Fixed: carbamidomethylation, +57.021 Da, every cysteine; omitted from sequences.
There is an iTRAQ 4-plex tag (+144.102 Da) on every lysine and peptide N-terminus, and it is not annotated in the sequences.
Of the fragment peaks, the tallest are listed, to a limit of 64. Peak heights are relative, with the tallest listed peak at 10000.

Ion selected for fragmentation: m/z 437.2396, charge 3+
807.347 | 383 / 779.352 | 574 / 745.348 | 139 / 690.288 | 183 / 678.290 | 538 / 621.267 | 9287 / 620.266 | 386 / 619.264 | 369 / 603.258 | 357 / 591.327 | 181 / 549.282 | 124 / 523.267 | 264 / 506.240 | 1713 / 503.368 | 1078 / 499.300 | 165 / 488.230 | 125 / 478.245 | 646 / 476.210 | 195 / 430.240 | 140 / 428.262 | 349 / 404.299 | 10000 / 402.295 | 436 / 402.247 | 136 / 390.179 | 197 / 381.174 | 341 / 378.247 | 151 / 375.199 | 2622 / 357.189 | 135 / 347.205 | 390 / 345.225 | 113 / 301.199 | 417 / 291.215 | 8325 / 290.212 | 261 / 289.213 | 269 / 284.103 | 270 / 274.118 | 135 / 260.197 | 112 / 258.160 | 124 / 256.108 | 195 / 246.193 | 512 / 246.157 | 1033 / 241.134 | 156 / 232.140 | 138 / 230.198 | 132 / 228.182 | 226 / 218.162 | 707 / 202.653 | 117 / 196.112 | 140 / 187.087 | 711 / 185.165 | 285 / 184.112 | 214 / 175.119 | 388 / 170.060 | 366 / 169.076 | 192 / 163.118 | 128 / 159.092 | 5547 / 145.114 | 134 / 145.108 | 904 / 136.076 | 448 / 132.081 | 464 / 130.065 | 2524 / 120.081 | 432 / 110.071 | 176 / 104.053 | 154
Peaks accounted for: 291.215 (y1), 404.299 (y2), 202.653 (y2++), 503.368 (y3), 345.225 (y4++), 246.157 (b1), 375.199 (b2), 506.240 (b3), 621.267 (b4), 807.347 (b5), 357.189 (b2-H2O), 488.230 (b3-H2O), 603.258 (b4-H2O), 218.162 (a1), 347.205 (a2), 478.245 (a3), 779.352 (a5), 104.053 (imm M), 159.092 (imm W), 145.108 (tag ion)
Candidate sequences:
1. TEMDWVLK (confidence 99%)
PTMs: only the fixed ones
Elemental formula: C54[13C]6H96N12[15N]2O16S
Calculated mass: 1308.6991 Da
Precursor error: -1.7 ppm
Intensity explained: 76%
Cleavages seen: 7 of 7
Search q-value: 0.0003
From protein: Heterogeneous nuclear ribonucleoprotein F (Hnrnpf, Q9Z2X1)
Residues: 91-98
Species: Mus musculus
Order not fixed by the main ion series: none

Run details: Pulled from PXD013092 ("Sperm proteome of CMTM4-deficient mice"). The sample was prepared from Mus musculus. The sample: material: sperm; itraq mix: Cmtm4 knockout and wild type. The enzyme used for digestion was trypsin. Measured on Q Exactive.